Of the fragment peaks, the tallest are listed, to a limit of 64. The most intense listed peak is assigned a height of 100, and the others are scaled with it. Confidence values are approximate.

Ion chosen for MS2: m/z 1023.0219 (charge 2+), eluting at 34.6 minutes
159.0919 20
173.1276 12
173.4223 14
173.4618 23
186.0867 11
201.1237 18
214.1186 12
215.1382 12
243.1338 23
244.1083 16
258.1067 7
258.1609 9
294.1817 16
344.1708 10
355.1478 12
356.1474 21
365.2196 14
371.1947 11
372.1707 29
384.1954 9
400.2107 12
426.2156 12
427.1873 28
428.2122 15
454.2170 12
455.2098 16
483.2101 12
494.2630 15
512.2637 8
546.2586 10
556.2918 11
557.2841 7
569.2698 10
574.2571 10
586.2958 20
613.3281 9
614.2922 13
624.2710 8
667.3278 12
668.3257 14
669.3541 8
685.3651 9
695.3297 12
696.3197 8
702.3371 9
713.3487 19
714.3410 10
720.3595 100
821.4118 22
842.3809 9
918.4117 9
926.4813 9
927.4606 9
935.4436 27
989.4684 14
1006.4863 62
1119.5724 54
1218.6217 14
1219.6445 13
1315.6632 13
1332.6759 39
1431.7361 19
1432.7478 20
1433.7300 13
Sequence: LEQGWVNVIANTPEEAFK
Match confidence: 0.99
Modifications: none | Chemical formula: C93H141N23O29 | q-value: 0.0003 | Protein match: Urocanate hydratase (hutU, D5RDU2) | Species: Fusobacterium nucleatum | Observed mass: 2044.029 Da
Explained peaks: 159.0919 (W immonium); 186.0867 (int. QG); 214.1186 (int. VN); 215.1382 (a2); 243.1338 (b2); 244.1083 (int. GW); 258.1067 (int. EQ); 294.1817 (y2); 356.1474 (int. PEE); 365.2196 (y3); 371.1947 (b3); 428.2122 (b4); 494.2630 (y4); 586.2958 (a5); 614.2922 (b5); 685.3651 (a6); 702.3371 (y6-H2O); 713.3487 (b6); 720.3595 (y6); 821.4118 (y7); 918.4117 (y8-NH3); 926.4813 (b8); 935.4436 (y8); 989.4684 (y9-NH3); 1006.4863 (y9); 1119.5724 (y10); 1218.6217 (y11); 1315.6632 (y12-NH3); 1332.6759 (y12); 1431.7361 (y13); 1432.7478 (y13 13C)

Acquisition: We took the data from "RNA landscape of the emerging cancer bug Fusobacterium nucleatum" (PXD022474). The sample analysed here came from Fusobacterium nucleatum subsp. nucleatum ATCC 23726. The sample: strain: ATCC 23726. Digestion protease: trypsin. Acquired on Orbitrap Fusion with HCD.